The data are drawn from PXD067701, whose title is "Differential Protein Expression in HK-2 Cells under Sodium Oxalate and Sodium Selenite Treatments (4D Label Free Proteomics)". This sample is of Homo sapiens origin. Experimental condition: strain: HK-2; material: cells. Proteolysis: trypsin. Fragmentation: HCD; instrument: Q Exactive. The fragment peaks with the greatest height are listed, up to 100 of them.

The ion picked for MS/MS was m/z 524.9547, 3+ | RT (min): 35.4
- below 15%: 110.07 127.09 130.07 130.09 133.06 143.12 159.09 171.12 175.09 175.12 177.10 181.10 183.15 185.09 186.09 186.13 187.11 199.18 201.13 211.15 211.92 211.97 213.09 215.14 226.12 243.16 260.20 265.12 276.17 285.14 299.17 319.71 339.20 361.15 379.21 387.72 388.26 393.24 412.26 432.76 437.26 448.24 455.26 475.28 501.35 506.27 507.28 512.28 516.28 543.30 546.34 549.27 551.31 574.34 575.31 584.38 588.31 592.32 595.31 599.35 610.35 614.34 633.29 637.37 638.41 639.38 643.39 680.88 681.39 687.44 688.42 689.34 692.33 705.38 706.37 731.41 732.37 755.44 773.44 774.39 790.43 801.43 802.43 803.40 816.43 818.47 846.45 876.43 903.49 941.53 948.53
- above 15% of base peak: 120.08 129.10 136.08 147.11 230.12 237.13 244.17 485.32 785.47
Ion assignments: y(1)+ 147.11, y(2)+ 260.20, y(3)+ 388.26, y(4)+ 485.32, y(4)++ 243.16, y(5)+ 584.38, y(8)+ 941.53, y(11)++ 599.35, y(12)++ 680.88, b(2)+ 213.09, y(1)-H2O+ 129.10, y(1)-NH3+ 130.09, a(2)+ 185.09, Y immonium 136.08
Top hit: DPYAGKEDIVPQLK
Estimated confidence: 99%
Calculated mass: 1571.8195 Da; Source protein: Myoferlin (MYOF, Q9NZM1); Position in protein: 1403-1416; Species: Homo sapiens; Specificity: one end was not made by the enzyme